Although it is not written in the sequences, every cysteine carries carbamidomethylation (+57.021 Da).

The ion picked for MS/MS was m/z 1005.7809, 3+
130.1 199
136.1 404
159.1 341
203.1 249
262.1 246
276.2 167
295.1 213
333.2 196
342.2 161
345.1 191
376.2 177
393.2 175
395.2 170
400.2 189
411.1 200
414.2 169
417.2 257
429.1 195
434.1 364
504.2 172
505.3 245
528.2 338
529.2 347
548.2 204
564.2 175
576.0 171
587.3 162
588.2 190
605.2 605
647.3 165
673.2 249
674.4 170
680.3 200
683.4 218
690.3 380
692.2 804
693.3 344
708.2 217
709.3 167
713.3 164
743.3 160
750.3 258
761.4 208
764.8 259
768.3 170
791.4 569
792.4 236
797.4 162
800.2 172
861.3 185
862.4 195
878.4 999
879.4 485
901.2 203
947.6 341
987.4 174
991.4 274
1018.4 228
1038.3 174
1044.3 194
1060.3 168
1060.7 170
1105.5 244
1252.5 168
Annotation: 276.2 (y2 +EK); 333.2 (y3 +G); 434.1 (y4 +T); 548.2 (y5 +N); 605.2 (y6 +G); 692.2 (y7 +S); 791.4 (y8 +V); 878.4 (y9 +S); 991.4 (y10 +L); 1105.5 (y11 +N); 1252.5 (y12 +F); 947.6 (y17^2+); 708.2 (b5); 417.2 (y4-NH3); 587.3 (y6-H2O); 588.2 (y6-NH3); 861.3 (y9-NH3); 376.2 (b3-H2O); 504.2 (b4-H2O); 690.3 (b5-H2O); 203.1 (a2); 136.1 (immonium Y); 159.1 (immonium W); 693.3 (y7 isotope); 792.4 (y8 isotope); 879.4 (y9 isotope)
Putative peptide: ETYQWSEPTNPDWEFNLSVSGNTGEK (secure)
Calculated mass: 3014.3206 Da | Precursor error: +0.1 ppm | Matched intensity: 53% | Bond coverage: 13 of 25 | Protein: Carbamoyl phosphate synthase small chain (carA, Q112P0) | Residues: 168-193 | Protein's organism: Trichodesmium erythraeum | Residues whose order the peaks leave open: E1-W5, S6-T9, N10-E14, E25-K26

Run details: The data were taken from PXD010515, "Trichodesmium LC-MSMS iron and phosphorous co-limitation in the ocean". Source species: Trichodesmium erythraeum IMS101. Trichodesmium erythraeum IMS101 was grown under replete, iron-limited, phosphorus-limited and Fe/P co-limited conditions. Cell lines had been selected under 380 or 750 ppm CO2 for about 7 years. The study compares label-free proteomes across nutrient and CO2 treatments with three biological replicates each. Experimental condition: strain: IMS101. The sample was digested using trypsin. Instrument = Orbitrap Fusion. Fragment tolerance: 0.5 m/z.